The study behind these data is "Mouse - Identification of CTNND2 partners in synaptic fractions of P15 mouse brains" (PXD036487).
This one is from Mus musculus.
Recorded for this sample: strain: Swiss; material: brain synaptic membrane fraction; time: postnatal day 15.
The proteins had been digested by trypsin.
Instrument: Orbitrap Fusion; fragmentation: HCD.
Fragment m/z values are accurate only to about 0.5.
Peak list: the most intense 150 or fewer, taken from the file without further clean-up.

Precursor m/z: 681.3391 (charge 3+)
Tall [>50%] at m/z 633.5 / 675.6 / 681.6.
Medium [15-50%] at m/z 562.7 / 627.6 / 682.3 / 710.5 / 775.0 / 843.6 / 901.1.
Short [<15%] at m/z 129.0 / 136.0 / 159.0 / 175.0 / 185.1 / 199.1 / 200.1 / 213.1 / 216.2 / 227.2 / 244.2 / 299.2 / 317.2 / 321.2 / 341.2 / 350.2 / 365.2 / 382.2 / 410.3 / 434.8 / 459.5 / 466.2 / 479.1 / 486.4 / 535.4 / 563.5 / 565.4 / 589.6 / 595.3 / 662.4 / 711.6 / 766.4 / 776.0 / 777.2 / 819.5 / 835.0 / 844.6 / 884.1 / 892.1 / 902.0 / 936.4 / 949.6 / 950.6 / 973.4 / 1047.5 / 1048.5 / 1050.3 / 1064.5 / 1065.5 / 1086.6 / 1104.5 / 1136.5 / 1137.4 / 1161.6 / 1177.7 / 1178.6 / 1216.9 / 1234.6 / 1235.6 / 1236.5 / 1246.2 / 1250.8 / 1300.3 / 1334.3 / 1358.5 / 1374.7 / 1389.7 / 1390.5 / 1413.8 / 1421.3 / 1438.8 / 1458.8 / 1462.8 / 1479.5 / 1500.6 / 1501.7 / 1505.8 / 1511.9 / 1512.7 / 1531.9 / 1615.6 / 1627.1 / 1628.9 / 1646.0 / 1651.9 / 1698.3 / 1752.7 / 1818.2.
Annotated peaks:
175.0,y1 +R
565.4,y4 +NLY
589.6,y9^2
710.5,y11^2 +LQ
775.0,y12^2 +E
843.6,y13^2 +H
562.7,y13^3
901.1,y14^2 +D
633.5,y15^3 +P
321.2,y2-17
819.5,y6-17
892.1,y14-18^2
662.4,y5-18 or y16^3
949.6,y7 or y15^2
675.6,precursor-18^3
136.0,imm. Y
Putative peptide: GSPDHELQQTIRDNLYR, 99%
Elemental formula: C86H136N28O30; Share of listed intensity explained: 50%; Bond coverage: 8 of 16; Protein's organism: Mus musculus; Observed mass: 2040.995 Da; Order taken from the database: G1-S2, L7-Q8, Q9-D13, N14-Y16